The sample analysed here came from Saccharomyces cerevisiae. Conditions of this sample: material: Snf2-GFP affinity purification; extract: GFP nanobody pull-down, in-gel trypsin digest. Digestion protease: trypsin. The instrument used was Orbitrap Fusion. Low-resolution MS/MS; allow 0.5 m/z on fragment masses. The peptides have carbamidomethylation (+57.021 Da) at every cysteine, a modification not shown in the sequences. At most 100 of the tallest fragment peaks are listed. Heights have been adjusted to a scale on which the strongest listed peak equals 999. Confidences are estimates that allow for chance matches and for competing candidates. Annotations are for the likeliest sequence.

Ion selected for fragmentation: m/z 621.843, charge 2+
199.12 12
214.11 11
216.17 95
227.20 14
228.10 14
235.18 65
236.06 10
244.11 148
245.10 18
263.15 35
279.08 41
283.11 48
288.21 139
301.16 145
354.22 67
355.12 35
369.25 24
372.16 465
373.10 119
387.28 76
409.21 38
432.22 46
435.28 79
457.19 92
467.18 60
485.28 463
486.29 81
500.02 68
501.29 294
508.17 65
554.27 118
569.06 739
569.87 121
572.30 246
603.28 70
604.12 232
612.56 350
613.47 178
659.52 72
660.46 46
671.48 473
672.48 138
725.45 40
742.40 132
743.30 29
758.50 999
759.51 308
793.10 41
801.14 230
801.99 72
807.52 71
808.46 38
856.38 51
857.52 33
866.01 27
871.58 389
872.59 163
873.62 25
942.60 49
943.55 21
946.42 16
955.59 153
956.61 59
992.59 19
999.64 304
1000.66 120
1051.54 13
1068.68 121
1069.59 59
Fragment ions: 572.30 y5, 742.40 y7 +GI, 372.16 y7^2+, 999.64 y9 +EQ, 501.29 b4, 671.48 b6 +GI, 554.27 y5-H2O, 725.45 y7-NH3, 216.17 a2, 244.11 y2 or b2, 1068.68 y10-H2O or a10, 612.56 parent-H2O^2+, 672.48 b6 M+1, 743.30 y7 M+1, 1000.66 y9 M+1
Peptide call: RSEQGILNTPK
Conf.: 0.80
Measured neutral mass: 1241.671 Da